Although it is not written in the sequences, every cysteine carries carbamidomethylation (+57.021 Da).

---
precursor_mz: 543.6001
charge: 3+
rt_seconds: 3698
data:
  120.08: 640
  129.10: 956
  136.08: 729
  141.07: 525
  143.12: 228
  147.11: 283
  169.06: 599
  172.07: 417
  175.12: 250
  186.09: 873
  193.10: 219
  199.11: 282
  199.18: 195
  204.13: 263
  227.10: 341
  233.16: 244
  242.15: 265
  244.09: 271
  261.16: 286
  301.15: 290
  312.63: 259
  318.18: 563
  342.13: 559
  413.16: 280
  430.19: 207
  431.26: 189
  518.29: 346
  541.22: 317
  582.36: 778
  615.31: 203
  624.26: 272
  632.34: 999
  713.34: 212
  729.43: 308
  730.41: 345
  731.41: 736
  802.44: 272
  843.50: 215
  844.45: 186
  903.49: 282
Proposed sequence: ANPEDAQTAVNSLNGK - 0.99
Share of listed intensity explained: 51%; Protein match: RRM domain-containing protein (NEMVEDRAFT_v1g246171, A7SMA7); Position in protein: 69-84; Species: Nematostella vectensis; Order taken from the database: A1-N2, P3-Q7
Peak annotations:
- y1, 147.11
- y2, 204.13
- y3, 318.18
- y4, 431.26
- y5, 518.29
- y6, 632.34
- y7, 731.41
- y8, 802.44
- y9, 903.49
- b2, 186.09
- y1-H2O, 129.10
- y3-NH3, 301.15
- y6-NH3, 615.31
- b2-NH3, 169.06
- internal PED, 342.13
- internal PEDA, 413.16
- internal PEDAQ, 541.22

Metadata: Source species: Nematostella vectensis. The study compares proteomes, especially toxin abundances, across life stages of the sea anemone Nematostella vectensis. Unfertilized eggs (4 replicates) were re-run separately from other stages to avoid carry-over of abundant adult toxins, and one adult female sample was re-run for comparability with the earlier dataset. Digestion was done with trypsin. The instrument was Q Exactive, and the fragmentation method was HCD.